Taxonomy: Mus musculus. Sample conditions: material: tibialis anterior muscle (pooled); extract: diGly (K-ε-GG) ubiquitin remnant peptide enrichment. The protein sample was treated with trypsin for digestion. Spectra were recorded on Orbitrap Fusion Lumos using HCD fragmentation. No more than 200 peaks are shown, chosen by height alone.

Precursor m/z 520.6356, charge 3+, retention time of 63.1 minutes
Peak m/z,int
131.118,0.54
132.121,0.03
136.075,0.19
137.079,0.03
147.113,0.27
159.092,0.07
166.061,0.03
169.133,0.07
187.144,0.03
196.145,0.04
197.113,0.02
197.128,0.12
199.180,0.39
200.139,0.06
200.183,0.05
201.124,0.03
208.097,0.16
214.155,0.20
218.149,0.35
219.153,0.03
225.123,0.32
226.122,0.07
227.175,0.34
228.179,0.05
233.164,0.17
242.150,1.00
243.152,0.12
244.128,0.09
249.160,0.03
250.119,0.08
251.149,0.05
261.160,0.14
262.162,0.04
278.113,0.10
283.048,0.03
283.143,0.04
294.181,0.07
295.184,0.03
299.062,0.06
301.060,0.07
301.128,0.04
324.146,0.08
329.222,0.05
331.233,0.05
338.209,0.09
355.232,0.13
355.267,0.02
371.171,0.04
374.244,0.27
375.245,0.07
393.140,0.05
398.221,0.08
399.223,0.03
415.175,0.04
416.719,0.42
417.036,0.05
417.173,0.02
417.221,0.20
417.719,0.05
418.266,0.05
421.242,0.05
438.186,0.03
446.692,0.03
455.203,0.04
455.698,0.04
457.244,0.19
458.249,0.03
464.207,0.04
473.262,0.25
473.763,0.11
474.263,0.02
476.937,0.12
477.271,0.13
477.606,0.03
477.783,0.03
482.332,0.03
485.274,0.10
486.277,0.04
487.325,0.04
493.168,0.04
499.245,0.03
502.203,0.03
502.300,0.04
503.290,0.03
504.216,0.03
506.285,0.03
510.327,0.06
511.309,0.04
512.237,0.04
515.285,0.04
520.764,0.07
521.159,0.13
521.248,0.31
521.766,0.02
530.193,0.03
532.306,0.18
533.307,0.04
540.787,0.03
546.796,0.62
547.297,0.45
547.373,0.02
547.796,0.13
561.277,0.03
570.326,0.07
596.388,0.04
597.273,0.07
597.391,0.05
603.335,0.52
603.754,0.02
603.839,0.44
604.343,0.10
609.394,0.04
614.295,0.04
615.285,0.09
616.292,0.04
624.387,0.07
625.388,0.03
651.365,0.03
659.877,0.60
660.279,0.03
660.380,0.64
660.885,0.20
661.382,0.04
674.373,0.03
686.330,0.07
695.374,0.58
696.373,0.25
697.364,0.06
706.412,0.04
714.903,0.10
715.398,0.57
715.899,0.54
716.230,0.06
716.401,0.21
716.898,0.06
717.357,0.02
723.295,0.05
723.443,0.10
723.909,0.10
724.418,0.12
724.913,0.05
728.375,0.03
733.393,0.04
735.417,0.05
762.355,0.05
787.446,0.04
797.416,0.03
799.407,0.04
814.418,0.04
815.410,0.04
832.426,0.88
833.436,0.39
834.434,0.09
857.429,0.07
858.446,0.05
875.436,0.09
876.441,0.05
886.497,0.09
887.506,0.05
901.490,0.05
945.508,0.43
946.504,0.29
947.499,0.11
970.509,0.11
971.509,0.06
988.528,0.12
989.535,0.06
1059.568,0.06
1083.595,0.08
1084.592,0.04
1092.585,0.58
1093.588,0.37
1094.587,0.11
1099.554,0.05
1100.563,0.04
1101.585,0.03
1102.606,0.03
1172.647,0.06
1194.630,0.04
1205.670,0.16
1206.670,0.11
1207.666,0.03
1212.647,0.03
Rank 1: LQIIFLHYNSIAK (99%)
Elemental formula: C75H118N18O18; Theoretical neutral mass: 1558.8871 Da; Precursor mass error: -1.4 ppm; Intensity explained: 71%; Backbone bonds with an ion: 12 of 12; Source protein: Asporin (Aspn, Q99MQ4); Taxon: Mus musculus; Observed mass: 1558.885 Da; Stretches of unproven order: none
Identified fragments: imm(Y) 136.075, imm(Y) 13C 137.079, y1 147.113, internal-II-CO 199.180, y2-H2O 200.139, internal-II-CO 13C 200.183, y2-NH3 201.124, a2 214.155, y2 218.149, y2 13C 219.153, b2-NH3 225.123, internal-II 227.175, internal-II 13C 228.179, internal-IF-CO 233.164, b2 242.150, b2 13C 243.152, internal-YN-CO 250.119, internal-LH 251.149, internal-IF 261.160, internal-IF 13C 262.162, internal-YN 278.113, internal-HY 301.128, y3 331.233, b3-NH3 338.209, b3 355.232, internal-IIF 374.244, internal-IIF 13C 375.245, internal-FLH 398.221, internal-FLH 13C 399.223, internal-HYN 415.175, y7++ 416.719, y7++ 13C 417.221, y7++ 13C2 417.719, y4 418.266, y8++ 473.262, y8++ 13C 473.763, y8++ 13C2 474.263, internal-IIFL 487.325, internal-HYNS 502.203, internal-QIIF 502.300, b8-NH3++ 506.285, y5-NH3 515.285, y5 532.306, y5 13C 533.307, y9++ 546.796, y9++ 13C 547.297, y9++ 13C2 547.796, y10++ 603.335, y10++ 13C 603.839, y10++ 13C2 604.343, y11-NH3++ 651.365, y11++ 659.877, y11++ 13C 660.380, y11++ 13C2 660.885, y11++ 13C3 661.382, y6 695.374, y6 13C 696.373, y12-H2O++ 714.903, y12-NH3++ 715.398, y12-NH3++ 13C 715.899, y12-NH3++ 13C2 716.401, y12-NH3++ 13C3 716.898, y12++ 723.909, y7-H2O 814.418, y7-NH3 815.410, y7 832.426, y7 13C 833.436, y7 13C2 834.434, y8 945.508, y8 13C 946.504, y8 13C2 947.499, y9 1092.585, y9 13C 1093.588, y9 13C2 1094.587, y10 1205.670, y10 13C 1206.670, y10 13C2 1207.666, b10-NH3 1212.647